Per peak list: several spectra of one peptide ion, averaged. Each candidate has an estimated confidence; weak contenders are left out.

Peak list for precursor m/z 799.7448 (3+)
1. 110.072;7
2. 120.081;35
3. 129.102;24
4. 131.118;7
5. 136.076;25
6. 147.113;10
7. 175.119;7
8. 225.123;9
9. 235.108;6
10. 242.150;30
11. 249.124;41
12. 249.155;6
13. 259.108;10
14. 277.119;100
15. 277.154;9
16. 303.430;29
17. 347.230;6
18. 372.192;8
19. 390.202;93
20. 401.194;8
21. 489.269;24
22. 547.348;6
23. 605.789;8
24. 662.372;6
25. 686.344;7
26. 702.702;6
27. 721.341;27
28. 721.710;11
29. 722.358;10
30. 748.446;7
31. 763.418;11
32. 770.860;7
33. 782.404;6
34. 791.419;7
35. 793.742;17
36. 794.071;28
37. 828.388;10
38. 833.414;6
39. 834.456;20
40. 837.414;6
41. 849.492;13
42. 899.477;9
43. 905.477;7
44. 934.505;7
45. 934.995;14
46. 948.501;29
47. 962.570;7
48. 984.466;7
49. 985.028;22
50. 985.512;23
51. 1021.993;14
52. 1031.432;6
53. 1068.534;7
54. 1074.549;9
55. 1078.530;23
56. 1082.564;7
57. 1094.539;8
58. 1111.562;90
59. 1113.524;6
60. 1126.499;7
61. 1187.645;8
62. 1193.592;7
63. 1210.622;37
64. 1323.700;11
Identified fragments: 175.119 = y1 +R; 748.446 = y7; 849.492 = y8 +T; 962.570 = y9 +L; 934.505 = y17^2; 985.028 = y18^2 +T; 702.702 = y19^3 +H; 721.710 = y20^3 +G; 235.108 = b2 +YA; 1031.432 = b10; 793.742 = p-H2O^3; 794.071 = p-NH3^3; 110.072 = imm. H; 120.081 = imm. F; 136.076 = imm. Y; 934.995 = y17^2 13C
Candidate: YAGHTASDEVFEKLTGIKGAFR (prob. 0.90)
Calculated mass: 2396.2125 Da | Bonds covered: 9 of 21 | From protein: Tol-Pal system protein TolB (tolB, P0A855) | Order not shown by the fragments: Y1-A2, A6-V10, F11-K13, G16-F21
Likely also present: IQLYVARDDLPEGVYNEQFK [z=3] - 147.113 = y1; 242.150 = b2; 828.388 = y6; 984.466 = y8; 1074.549 = b9; 1113.524 = y9; 1187.645 = b10

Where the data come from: Sampled organism(s): Escherichia coli. Acquired with HCD fragmentation.